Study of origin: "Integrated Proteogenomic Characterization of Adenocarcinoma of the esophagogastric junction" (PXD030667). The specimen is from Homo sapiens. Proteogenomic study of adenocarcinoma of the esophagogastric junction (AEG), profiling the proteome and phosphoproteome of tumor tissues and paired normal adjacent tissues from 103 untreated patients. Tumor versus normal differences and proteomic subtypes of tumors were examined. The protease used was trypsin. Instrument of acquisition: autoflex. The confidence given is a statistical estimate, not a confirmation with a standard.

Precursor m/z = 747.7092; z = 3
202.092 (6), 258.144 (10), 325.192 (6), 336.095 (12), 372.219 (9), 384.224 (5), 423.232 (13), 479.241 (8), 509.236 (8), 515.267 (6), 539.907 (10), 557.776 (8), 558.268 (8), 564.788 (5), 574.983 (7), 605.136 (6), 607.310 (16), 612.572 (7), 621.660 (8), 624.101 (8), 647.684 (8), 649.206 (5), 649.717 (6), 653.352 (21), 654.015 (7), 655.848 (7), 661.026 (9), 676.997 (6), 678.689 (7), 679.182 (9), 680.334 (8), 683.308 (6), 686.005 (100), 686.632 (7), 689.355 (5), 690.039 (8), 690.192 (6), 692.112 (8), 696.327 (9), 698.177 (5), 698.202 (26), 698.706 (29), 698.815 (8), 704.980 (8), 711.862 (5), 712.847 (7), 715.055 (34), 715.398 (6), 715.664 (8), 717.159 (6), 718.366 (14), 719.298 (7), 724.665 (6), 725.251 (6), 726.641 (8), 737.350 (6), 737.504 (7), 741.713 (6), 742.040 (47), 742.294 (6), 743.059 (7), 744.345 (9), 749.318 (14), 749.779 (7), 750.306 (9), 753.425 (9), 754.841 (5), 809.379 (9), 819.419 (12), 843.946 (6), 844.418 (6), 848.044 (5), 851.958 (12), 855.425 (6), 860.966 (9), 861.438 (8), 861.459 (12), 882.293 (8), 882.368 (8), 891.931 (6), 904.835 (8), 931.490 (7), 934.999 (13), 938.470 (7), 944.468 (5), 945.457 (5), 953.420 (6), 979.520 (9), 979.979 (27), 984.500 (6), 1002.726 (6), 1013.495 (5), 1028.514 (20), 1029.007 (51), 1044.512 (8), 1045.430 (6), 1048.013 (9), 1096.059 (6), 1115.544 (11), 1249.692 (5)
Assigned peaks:
* 718.366 = y6
* 819.419 = y7
* 557.776 = y10 2+
* 607.310 = y11 2+
* 860.966 = y16 2+
* 944.468 = y17 2+
* 979.979 = y18 2+
* 686.005 = y19 3+
* 1028.514 = b10
* 711.862 = b14 2+
* 1048.013 = b20 2+
* 258.144 = y2-H2O
* 938.470 = y8-H2O
* 851.958 = y16-H2O 2+
* 979.520 = y19-H3PO4 2+
* 423.232 = b5-H3PO4
* 715.055 = prec-H3PO4 3+
* 741.713 = prec-H2O 3+
* 742.040 = prec-NH3 3+
* 336.095 = int PAS(ph)
Proposed peptide: GKPAS(ph)PTPVIVASHTANKEEK
Confidence: 0.80
Next best: GKPASPT(ph)PVIVASHTANKEEK (0.20)
Same sequence; the site is what is uncertain.
Protein match: Coatomer subunit beta' (COPB2, P35606)
Protein's organism: Homo sapiens
Measured neutral mass: 2240.106 Da